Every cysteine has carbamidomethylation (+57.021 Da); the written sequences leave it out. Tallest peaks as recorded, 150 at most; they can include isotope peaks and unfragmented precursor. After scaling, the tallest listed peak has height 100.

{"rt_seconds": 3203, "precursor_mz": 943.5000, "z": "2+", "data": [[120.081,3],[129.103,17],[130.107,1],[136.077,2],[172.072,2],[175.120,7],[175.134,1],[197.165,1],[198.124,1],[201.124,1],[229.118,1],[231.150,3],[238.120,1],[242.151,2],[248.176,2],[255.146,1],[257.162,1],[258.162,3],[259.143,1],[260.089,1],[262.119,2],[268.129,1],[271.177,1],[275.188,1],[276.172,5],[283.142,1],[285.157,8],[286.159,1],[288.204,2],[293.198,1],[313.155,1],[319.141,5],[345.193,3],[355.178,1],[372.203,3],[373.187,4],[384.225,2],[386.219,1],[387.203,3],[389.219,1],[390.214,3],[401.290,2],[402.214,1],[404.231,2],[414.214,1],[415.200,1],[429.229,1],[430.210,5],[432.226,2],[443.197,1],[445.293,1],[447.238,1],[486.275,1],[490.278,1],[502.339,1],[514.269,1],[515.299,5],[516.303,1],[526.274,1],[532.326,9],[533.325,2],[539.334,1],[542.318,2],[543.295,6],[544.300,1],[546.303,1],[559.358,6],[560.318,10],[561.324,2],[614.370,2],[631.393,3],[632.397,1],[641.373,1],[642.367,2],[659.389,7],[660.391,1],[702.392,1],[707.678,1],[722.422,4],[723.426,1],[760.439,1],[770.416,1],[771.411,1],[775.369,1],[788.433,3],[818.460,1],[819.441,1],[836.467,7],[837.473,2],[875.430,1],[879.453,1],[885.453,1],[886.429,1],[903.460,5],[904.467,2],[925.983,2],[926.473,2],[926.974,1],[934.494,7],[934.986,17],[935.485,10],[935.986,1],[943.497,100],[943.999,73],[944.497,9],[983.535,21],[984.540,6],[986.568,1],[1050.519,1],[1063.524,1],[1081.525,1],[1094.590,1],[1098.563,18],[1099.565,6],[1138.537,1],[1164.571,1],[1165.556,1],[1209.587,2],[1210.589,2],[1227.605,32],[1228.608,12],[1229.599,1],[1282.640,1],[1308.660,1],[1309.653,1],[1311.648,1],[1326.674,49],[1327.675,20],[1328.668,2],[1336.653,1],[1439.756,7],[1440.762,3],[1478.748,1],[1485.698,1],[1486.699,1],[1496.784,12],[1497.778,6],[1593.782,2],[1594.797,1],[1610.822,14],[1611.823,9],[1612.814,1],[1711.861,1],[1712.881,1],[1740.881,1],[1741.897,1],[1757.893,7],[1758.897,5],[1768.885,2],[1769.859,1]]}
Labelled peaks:
- y1, 175.120
- y2, 288.204
- y3, 401.290
- y4, 502.339
- y5, 559.358
- y6, 722.422
- y7, 836.467
- y8, 983.535
- y9, 1098.563
- y10, 1227.605
- y11, 1326.674
- y12, 1439.756
- y13, 1496.784
- y14, 1610.822
- y15, 1757.893
- y15^2, 879.453
- b2, 276.172
- b3, 390.214
- b4, 447.238
- b5, 560.318
- b6, 659.389
- b7, 788.433
- b8, 903.460
- b10, 1164.571
- b13, 1485.698
- b15, 1711.861
- y2-NH3, 271.177
- y7-H2O, 818.460
- y7-NH3, 819.441
- y10-H2O, 1209.587
- y11-H2O, 1308.660
- y11-NH3, 1309.653
- y15-NH3, 1740.881
- b2-H2O, 258.162
- b2-NH3, 259.143
- b3-H2O, 372.203
- b3-NH3, 373.187
- b4-H2O, 429.229
- b4-NH3, 430.210
- b5-NH3, 543.295
- b6-H2O, 641.373
- b6-NH3, 642.367
- b7-H2O, 770.416
- b7-NH3, 771.411
- b8-H2O, 885.453
- b8-NH3, 886.429
- a2, 248.176
- a5, 532.326
- a6, 631.393
- a7, 760.439
- parent-H2O^2, 934.494
- parent-NH3^2, 934.986
- parent^2, 943.497
- internal NG, 172.072
- internal VE-CO, 201.124
- internal VE, 229.118
- internal FN, 262.119
- internal NGI, 285.157
- internal FNG, 319.141
- internal NGIV, 384.225
- internal FNGI, 432.226
- imm F, 120.081
- imm Y, 136.077
- internal NGI iso1, 286.159
- a5 iso1, 533.325
- b5-NH3 iso1, 544.300
- b5 iso1, 561.324
- a6 iso1, 632.397
- b6 iso1, 660.391
- y6 iso1, 723.426
- y7 iso1, 837.473
- b8 iso1, 904.467
- parent-NH3^2 iso1, 935.485
- parent-NH3^2 iso2, 935.986
- parent^2 iso1, 943.999
- parent^2 iso2, 944.497
- y8 iso1, 984.540
- y9 iso1, 1099.565
- y10-H2O iso1, 1210.589
- y10 iso1, 1228.608
- y11 iso1, 1327.675
- y11 iso2, 1328.668
- y12 iso1, 1440.762
- b13 iso1, 1486.699
- y13 iso1, 1497.778
- y14 iso1, 1611.823
- y14 iso2, 1612.814
- y15-NH3 iso1, 1741.897
- y15 iso1, 1758.897
Candidates, best first:
- KFNGIVEDFNYGTLLR (99%)
Mods: none
Chemical formula: C87H132N22O25
Matched intensity: 89%
Backbone bonds with an ion: 15 of 15
Organism: Homo sapiens
Neutral mass: 1884.985 Da

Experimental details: Taxon: Homo sapiens. The fragments were produced by HCD.